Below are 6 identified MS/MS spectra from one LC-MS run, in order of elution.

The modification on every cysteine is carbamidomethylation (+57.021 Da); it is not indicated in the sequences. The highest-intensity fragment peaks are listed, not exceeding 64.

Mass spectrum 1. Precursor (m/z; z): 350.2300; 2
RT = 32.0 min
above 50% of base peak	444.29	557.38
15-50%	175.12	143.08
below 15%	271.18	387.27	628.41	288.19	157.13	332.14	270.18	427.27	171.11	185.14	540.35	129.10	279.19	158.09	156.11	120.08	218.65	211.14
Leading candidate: AALGVIR
Est. probability: 0.99
Calculated monoisotopic mass: 698.4439 Da
Error: +2.2 ppm
Matched intensity: 87%
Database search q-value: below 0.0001
Order not shown by the fragments: V5-I6
Matched peaks:
* 175.12 = y1
* 387.27 = y3
* 444.29 = y4
* 557.38 = y5
* 279.19 = y5^2+
* 628.41 = y6
* 143.08 = b2
* 158.09 = y1-NH3
* 271.18 = y2-NH3
* 427.27 = y4-NH3
* 540.35 = y5-NH3
* 171.11 = internal LG
* 270.18 = internal LGV

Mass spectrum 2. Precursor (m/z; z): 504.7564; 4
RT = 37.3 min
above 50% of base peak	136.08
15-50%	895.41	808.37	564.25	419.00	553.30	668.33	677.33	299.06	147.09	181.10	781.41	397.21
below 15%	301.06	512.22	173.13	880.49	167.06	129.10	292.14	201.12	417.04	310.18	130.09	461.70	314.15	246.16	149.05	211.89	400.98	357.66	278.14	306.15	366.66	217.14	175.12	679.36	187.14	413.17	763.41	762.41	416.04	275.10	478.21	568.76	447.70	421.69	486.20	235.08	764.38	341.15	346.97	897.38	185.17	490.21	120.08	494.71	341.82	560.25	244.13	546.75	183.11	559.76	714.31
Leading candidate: YQGGHNAGHTLVIDGVSYK
Est. probability: 0.90
Calculated monoisotopic mass: 2014.9861 Da
Error: +5.2 ppm
Matched intensity: 40%
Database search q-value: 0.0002
Order not shown by the fragments: Y1-H9, G15-V16, Y18-K19
Matched peaks:
* 310.18 = y2
* 397.21 = y3
* 553.30 = y5
* 668.33 = y6
* 781.41 = y7
* 880.49 = y8
* 461.70 = b9^2+
* 512.22 = b10^2+
* 341.82 = b10^3+
* 568.76 = b11^2+
* 129.10 = y1-H2O
* 130.09 = y1-NH3
* 763.41 = y7-H2O
* 764.38 = y7-NH3
* 275.10 = b2-NH3
* 559.76 = b11-H2O^2+
* 560.25 = b11-NH3^2+
* 244.13 = internal GVS
* 136.08 = imm Y

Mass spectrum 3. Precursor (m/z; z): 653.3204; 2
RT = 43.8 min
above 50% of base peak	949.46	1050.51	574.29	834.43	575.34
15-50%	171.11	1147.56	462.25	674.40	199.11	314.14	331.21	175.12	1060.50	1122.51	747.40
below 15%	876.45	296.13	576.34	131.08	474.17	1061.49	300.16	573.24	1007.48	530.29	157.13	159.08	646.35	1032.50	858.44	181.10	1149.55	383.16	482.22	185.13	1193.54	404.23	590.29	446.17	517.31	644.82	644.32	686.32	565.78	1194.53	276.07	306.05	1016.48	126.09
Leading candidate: GTPTDCVIMGVR
Est. probability: 0.99
Calculated monoisotopic mass: 1304.6217 Da
Error: +3.5 ppm
Matched intensity: 75%
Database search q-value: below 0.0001
Order not shown by the fragments: G1-T2, G10-V11
Matched peaks:
* 175.12 = y1
* 331.21 = y3
* 462.25 = y4
* 575.34 = y5
* 674.40 = y6
* 834.43 = y7
* 949.46 = y8
* 1050.51 = y9
* 1147.56 = y10
* 574.29 = y10^2+
* 159.08 = b2
* 1032.50 = y9-H2O
* 131.08 = a2
* 644.32 = precursor-H2O^2+
* 171.11 = internal TP-CO
* 181.10 = internal TP-H2O
* 199.11 = internal TP
* 276.07 = internal DC
* 300.16 = internal TPT
* 474.17 = internal PTDC
* 573.24 = internal PTDCV
* 686.32 = internal PTDCVI
* 644.82 = precursor-H2O^2+ isotope

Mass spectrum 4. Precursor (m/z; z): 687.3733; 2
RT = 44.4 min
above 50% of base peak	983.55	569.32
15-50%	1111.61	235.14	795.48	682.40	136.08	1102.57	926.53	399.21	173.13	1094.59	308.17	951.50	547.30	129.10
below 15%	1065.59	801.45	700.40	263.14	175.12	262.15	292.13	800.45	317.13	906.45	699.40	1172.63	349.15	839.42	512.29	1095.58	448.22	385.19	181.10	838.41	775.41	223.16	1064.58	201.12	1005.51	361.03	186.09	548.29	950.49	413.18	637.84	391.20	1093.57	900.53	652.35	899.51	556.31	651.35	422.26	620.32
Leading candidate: VYQGMLIGIHSR
Est. probability: 0.99
Calculated monoisotopic mass: 1372.7285 Da
Error: +2.6 ppm
Matched intensity: 71%
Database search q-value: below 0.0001
Order not shown by the fragments: none
Matched peaks:
* 175.12 = y1
* 262.15 = y2
* 399.21 = y3
* 512.29 = y4
* 569.32 = y5
* 682.40 = y6
* 795.48 = y7
* 926.53 = y8
* 983.55 = y9
* 1111.61 = y10
* 556.31 = y10^2+
* 637.84 = y11^2+
* 263.14 = b2
* 391.20 = b3
* 448.22 = b4
* 547.30 = y10-H2O^2+
* 1094.59 = b10-H2O
* 1095.58 = b10-NH3
* 548.29 = b10-NH3^2+
* 235.14 = a2
* 186.09 = internal QG
* 292.13 = internal YQ
* 308.17 = internal GIH
* 317.13 = internal QGM
* 349.15 = internal YQG
* 136.08 = imm Y

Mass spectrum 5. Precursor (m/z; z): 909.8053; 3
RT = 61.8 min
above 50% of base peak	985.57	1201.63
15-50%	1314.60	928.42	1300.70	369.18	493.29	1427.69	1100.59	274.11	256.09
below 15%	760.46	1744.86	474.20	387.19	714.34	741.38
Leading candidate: DGTILGFGHSGSANIVTDPQTSLVNVK
Est. probability: 0.90
Calculated monoisotopic mass: 2726.3875 Da
Error: +2.4 ppm
Matched intensity: 85%
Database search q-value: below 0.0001
Order not shown by the fragments: D1-T3, L5-N14, P19-Q20, T21-K27
Matched peaks:
* 760.46 = y7
* 985.57 = y9
* 493.29 = y9^2+
* 1100.59 = y10
* 1201.63 = y11
* 1300.70 = y12
* 274.11 = b3
* 387.19 = b4
* 1314.60 = b14
* 1427.69 = b15
* 714.34 = b15^2+
* 256.09 = b3-H2O
* 369.18 = b4-H2O

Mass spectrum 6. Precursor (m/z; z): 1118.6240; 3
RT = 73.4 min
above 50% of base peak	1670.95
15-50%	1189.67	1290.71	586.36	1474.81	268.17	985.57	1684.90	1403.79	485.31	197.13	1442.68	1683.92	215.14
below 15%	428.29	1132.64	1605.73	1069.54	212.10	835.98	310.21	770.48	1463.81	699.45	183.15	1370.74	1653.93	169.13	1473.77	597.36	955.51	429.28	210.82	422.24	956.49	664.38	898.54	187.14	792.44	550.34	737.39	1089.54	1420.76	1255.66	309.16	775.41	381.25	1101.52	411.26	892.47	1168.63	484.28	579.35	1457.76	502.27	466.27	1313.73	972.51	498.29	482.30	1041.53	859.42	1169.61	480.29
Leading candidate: LTLTSVNYQNKPNPIPVALTGFSQALTGPALK
Est. probability: 0.99
Calculated monoisotopic mass: 3352.8395 Da
Error: +3.2 ppm
Matched intensity: 69%
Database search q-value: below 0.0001
Order not shown by the fragments: L1-T2, L3-T4, S5-Y8, Q9-N13, P14-I15, P16-A18, P29-K32
Matched peaks:
* 428.29 = y4
* 485.31 = y5
* 586.36 = y6
* 699.45 = y7
* 770.48 = y8
* 898.54 = y9
* 985.57 = y10
* 1132.64 = y11
* 1189.67 = y12
* 1290.71 = y13
* 1403.79 = y14
* 1670.95 = y17
* 835.98 = y17^2+
* 215.14 = b2
* 429.28 = b4
* 892.47 = b8
* 1473.77 = b13
* 737.39 = b13^2+
* 1683.92 = b15
* 1463.81 = b28^2+
* 484.28 = y10-H2O^2+
* 1653.93 = y17-NH3
* 197.13 = b2-H2O
* 310.21 = b3-H2O
* 411.26 = b4-H2O
* 498.29 = b5-H2O
* 597.36 = b6-H2O
* 187.14 = a2
* 212.10 = internal PN
* 268.17 = internal PVA
* 309.16 = internal PNP
* 381.25 = internal IPVA
* 422.24 = internal PNPI
* 482.30 = internal PVALT

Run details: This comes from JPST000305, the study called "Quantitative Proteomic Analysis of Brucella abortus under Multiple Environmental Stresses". Species of origin: Brucella abortus. Experimental condition: strain: 104-M; material: cells. Proteins were subjected to digestion with trypsin. Note that the instrument was Q Exactive.